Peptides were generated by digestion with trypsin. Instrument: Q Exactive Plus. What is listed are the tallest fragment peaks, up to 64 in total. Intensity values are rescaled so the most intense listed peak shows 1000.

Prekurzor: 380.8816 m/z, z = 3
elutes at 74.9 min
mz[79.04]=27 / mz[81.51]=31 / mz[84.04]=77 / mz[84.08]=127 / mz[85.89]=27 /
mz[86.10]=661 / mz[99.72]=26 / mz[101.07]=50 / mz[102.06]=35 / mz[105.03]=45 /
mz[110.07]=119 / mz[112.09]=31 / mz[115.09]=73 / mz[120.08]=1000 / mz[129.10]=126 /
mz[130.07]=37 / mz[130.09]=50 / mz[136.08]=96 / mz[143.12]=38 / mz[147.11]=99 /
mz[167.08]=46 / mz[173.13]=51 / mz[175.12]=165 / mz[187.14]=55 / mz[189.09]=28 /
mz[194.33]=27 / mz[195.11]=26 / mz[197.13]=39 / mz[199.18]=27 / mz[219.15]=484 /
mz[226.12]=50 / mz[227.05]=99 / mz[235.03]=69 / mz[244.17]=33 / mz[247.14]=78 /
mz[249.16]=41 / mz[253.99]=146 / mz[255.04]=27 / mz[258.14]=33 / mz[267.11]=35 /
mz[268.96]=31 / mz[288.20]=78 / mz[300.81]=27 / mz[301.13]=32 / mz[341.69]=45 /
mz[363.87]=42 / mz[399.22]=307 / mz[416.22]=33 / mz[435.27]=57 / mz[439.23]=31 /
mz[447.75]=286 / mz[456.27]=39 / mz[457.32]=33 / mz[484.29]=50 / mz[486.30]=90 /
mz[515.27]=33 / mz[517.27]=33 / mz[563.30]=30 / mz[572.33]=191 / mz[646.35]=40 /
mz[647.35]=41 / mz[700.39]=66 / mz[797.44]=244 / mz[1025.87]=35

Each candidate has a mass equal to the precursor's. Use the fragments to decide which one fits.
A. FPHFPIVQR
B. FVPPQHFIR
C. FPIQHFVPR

B. b and y ions with a match: 1 for A, 9 for B and 1 for C.

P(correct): 99%
What each peak is:
120.08 Imm-F
86.10 Imm-L/I
219.15 a2
399.22 y6++
447.75 y7++
797.44 y6
572.33 y4
175.12 y1
110.07 Imm-H
247.14 b2
288.20 y2
84.04 Imm-Q-NH3
700.39 y5
435.27 y3
226.12 PQ internal
101.07 Imm-Q
197.13 VP internal
112.09 Imm-R-NH3
195.11 PP internal